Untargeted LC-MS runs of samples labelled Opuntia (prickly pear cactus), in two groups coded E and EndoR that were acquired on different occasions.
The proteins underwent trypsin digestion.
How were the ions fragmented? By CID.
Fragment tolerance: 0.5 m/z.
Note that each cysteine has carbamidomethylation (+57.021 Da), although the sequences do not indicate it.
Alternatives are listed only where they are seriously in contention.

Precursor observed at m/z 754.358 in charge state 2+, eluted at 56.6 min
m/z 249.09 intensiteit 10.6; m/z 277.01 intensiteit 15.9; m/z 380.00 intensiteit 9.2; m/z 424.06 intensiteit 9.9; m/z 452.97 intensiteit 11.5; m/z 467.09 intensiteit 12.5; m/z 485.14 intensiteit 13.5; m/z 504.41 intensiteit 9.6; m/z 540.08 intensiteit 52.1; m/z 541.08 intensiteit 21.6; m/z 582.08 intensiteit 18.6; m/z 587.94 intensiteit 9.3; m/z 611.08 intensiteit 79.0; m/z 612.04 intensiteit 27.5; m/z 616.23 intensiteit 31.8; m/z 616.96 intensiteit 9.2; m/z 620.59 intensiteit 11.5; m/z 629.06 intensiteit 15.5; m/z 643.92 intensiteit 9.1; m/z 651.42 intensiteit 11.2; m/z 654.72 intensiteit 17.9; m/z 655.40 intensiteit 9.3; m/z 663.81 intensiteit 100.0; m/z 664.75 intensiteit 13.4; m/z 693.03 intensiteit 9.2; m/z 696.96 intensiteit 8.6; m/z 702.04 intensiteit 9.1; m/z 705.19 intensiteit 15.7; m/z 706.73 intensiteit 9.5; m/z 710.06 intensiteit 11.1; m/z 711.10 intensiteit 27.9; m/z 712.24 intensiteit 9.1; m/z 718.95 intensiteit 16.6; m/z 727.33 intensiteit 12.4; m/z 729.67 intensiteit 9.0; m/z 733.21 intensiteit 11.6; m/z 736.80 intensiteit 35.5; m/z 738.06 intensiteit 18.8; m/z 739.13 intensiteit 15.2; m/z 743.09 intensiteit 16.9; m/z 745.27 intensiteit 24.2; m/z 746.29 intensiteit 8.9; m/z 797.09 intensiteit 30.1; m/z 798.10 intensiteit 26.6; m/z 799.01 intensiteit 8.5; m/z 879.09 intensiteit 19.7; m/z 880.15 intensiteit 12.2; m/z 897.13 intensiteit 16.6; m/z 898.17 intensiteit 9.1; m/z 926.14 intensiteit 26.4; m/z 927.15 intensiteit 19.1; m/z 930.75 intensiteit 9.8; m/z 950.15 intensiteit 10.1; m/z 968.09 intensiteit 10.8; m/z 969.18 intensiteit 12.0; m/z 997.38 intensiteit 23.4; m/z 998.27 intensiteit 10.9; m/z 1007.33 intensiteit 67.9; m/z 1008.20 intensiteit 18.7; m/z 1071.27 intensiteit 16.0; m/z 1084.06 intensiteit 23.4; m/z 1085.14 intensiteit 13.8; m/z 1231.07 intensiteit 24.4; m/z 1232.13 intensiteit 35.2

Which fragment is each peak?
663.81 [b12²⁺ or y12-H2O²⁺], 611.08 [y5], 540.08 [y4], 616.23 [y11²⁺], 797.09 [y7], 711.10 [b6], 612.04 [y5 M+1], 926.14 [y8], 745.27 [prec-H2O²⁺], 997.38 [y9], 541.08 [y4 M+1], 927.15 [y8 M+1], 582.08 [b5], 897.13 [b8], 277.01 [b2], 452.97 [y3], 710.06 [y6], 998.27 [y9 M+1], 968.09 [b9], 950.15 [b9-H2O], 424.06 [b3], 693.03 [b6-H2O or y6-NH3], 898.17 [b8 M+1], 712.24 [b6 M+1]

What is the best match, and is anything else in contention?
YLFSAESVASDRY
Estimated confidence: 99%
Could also be: none

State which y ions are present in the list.
y3, y4, y5, y6, y7, y8, y9 and y11.

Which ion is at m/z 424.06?
Assignment for m/z 424.06: b3, i.e. the first 3 residues (YLF), charge 1+.